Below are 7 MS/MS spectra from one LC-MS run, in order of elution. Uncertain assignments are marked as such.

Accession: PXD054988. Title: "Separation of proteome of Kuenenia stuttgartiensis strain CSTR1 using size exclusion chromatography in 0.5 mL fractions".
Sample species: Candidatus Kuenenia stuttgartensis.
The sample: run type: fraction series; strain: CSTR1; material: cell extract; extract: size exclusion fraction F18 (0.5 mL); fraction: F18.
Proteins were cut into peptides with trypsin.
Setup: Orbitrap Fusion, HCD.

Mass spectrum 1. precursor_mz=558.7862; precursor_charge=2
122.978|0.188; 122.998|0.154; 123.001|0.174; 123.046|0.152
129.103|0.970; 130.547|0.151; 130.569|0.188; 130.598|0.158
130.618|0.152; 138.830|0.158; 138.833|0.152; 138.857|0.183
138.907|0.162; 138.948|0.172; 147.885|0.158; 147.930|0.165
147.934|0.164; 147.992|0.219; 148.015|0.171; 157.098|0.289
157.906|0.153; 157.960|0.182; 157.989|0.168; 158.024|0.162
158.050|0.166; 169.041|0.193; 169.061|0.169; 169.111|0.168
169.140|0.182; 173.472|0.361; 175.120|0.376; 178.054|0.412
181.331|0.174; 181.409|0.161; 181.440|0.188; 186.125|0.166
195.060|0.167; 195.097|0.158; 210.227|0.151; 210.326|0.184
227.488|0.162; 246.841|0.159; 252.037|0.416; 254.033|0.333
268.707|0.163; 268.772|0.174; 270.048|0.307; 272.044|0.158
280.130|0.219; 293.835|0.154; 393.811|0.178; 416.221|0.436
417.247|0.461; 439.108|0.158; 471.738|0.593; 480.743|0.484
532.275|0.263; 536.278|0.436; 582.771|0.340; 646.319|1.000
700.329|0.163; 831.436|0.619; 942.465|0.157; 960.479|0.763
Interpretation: GVEK(+57.02)NDLER (75%)
Fragment ions: y5 (646.319) | a2 (129.103) | y7 (960.479) | y6 (831.436) | y7++ (480.743) | y3 (417.247) | y6++ (416.221) | y1 (175.120) | b2 (157.098) | y4 (532.275) | b6 (700.329) | b8 (942.465)

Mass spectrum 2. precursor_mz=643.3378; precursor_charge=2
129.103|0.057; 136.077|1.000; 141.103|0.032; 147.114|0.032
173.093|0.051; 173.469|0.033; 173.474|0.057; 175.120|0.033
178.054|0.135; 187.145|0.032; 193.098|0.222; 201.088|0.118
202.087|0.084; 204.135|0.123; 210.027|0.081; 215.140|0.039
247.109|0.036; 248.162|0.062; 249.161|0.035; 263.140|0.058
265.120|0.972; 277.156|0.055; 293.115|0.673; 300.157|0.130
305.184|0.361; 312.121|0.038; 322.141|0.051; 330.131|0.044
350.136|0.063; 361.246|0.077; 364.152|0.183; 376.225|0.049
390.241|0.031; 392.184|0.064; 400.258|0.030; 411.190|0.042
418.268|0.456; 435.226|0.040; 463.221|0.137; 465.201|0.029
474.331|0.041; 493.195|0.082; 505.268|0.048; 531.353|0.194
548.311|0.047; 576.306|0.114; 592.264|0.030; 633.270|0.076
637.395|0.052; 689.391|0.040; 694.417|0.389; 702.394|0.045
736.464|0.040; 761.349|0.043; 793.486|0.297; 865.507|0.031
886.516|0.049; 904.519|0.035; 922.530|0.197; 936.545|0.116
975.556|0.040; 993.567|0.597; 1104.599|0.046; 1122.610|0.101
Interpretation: unidentified

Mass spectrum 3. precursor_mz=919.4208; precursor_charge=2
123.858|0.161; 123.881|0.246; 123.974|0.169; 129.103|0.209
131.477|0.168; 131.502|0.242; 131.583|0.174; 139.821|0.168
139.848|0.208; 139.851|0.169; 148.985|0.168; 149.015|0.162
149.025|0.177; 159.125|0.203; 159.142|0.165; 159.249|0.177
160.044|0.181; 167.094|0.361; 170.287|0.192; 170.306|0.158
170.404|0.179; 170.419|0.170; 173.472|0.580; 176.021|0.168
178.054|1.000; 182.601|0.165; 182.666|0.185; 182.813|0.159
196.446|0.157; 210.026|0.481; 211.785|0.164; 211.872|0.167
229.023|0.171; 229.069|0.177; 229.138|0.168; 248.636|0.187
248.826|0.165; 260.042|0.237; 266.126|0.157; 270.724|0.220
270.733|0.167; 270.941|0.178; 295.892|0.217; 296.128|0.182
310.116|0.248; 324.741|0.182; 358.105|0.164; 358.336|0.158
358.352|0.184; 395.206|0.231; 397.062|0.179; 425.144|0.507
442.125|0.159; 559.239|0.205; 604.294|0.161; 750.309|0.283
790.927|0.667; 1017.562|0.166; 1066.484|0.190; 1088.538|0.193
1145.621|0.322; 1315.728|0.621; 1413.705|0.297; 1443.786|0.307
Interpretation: (+57.02)-HDDPEVWNAIQEEAK (30%); else H(+57.02)DDPEVWNAIQEEAK (5%)
The peaks do not settle the modification site.
Fragment ions under the best match: b3 (425.144) | a1 (167.094) | y12 (1413.705) | b6 (750.309) | b2 (310.116) | y1-H2O (129.103) | y9 (1088.538) | y5 (604.294)

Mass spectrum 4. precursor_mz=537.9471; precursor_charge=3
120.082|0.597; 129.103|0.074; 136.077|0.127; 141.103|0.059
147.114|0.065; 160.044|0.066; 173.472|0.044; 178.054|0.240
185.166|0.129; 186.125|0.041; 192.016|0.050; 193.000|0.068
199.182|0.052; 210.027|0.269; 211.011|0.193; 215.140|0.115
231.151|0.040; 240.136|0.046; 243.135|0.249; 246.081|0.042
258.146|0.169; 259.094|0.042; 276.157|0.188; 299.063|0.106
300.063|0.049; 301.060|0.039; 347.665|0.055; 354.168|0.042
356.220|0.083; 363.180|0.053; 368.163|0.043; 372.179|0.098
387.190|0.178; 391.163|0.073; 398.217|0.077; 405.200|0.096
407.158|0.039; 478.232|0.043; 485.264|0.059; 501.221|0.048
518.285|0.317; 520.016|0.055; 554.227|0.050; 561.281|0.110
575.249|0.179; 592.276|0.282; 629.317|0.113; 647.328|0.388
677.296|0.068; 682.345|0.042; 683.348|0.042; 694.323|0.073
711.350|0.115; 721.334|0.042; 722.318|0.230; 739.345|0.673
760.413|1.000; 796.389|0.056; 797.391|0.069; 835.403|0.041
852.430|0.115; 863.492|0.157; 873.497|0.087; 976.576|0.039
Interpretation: (+57.02)-KYENFIIELEEK (90%)
Modifications: carbamidomethylation on the N-terminus; Intensity explained: 71%
Fragment ions: y6 (760.413) | b5 (739.345) | immonium F (120.082) | y5 (647.328) | y4 (518.285) | b4 (592.276) | IE internal (243.135) | b5-NH3 (722.318) | y2 (276.157) | b4-NH3 (575.249) | y3-H2O (387.190) | y2-H2O (258.146) | immonium Y (136.077) | a5 (711.350) | IE-CO internal (215.140) | b6 (852.430) | y5-H2O (629.317) | ELE internal (372.179) | y3 (405.200) | y7 (873.497) | IIE internal (356.220) | y1-H2O (129.103) | ENF internal (391.163) | y1 (147.114) | IELE internal (485.264) | YENF internal (554.227) | ELEE internal (501.221) | b3 (478.232) | ELE-H2O internal (354.168) | b5-H2O (721.334) | EE internal (259.094) | b1 (186.125) | b6-NH3 (835.403) | YEN internal (407.158)

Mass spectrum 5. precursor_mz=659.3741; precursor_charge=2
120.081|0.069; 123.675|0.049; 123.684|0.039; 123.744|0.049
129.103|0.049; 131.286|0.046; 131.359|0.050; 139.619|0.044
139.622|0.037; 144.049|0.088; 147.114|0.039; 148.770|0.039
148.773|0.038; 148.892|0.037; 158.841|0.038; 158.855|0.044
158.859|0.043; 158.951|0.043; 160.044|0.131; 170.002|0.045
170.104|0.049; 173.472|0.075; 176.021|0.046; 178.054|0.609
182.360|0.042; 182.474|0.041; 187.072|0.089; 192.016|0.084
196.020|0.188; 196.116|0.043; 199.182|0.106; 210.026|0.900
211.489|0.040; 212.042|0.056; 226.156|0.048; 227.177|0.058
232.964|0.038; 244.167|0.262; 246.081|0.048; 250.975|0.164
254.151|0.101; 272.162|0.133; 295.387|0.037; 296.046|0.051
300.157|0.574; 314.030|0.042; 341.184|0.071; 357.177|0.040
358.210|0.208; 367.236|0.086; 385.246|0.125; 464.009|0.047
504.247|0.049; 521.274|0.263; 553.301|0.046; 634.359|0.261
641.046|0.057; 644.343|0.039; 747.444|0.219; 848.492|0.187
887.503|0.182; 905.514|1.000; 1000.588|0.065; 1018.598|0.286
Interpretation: ADLLGTLIYNPK (99%)
Modifications: none; Intensity explained: 53%
Fragment ions: y8 (905.514) | b3 (300.157) | y9 (1018.598) | y4 (521.274) | y2 (244.167) | y5 (634.359) | y6 (747.444) | y3 (358.210) | y7 (848.492) | y8-H2O (887.503) | a3 (272.162) | LLGT internal (385.246) | LL-CO internal (199.182) | b2 (187.072) | y3-NH3 (341.184) | y9-H2O (1000.588) | LL internal (227.177) | y4-NH3 (504.247) | y1-H2O (129.103) | y2-H2O (226.156) | b6-H2O (553.301) | y1 (147.114)

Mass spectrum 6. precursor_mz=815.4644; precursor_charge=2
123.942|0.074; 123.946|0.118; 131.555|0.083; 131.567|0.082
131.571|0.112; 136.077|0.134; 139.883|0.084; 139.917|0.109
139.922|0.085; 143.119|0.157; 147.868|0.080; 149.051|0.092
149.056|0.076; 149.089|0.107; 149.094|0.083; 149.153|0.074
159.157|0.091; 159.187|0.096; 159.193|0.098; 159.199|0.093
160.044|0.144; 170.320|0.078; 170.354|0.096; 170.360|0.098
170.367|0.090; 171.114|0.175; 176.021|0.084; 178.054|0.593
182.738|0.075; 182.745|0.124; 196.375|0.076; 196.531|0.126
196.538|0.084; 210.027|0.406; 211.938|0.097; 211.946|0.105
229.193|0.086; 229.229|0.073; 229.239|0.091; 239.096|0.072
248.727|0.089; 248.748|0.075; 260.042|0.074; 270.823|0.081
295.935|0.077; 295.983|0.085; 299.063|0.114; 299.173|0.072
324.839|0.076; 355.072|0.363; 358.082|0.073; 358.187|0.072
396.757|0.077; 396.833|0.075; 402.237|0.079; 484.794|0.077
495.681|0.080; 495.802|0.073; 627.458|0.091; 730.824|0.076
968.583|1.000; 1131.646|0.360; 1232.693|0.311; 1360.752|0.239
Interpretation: AVVGATYPEDILILR (90%)
Modifications: none; Intensity explained: 30%
Fragment ions: y8 (968.583) | y9 (1131.646) | y10 (1232.693) | y12 (1360.752) | b2 (171.114) | a2 (143.119) | immonium Y (136.077) | y5 (627.458) | y8++ (484.794)

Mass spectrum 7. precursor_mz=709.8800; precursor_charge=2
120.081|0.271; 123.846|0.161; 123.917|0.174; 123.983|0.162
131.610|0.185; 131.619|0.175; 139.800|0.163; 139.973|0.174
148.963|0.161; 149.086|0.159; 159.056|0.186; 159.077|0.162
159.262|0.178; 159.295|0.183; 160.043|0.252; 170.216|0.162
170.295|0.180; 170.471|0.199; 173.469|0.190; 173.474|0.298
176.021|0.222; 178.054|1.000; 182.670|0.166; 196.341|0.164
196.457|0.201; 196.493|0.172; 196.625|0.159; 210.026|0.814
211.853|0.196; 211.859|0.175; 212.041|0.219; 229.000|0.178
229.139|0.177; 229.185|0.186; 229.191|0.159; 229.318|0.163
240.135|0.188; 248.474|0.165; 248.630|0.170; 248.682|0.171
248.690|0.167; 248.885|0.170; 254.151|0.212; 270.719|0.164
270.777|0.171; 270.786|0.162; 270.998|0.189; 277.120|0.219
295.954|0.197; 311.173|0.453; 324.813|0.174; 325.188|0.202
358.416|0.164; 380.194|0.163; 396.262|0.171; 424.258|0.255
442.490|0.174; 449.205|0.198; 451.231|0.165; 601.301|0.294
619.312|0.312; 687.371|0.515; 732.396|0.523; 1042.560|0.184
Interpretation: TAFELGIPAAALSAS (75%)
Fragment ions: b7 (732.396) | y8 (687.371) | b6 (619.312) | b6-H2O (601.301) | immonium F (120.081) | b4 (449.205) | b11 (1042.560) | y2-H2O (159.077)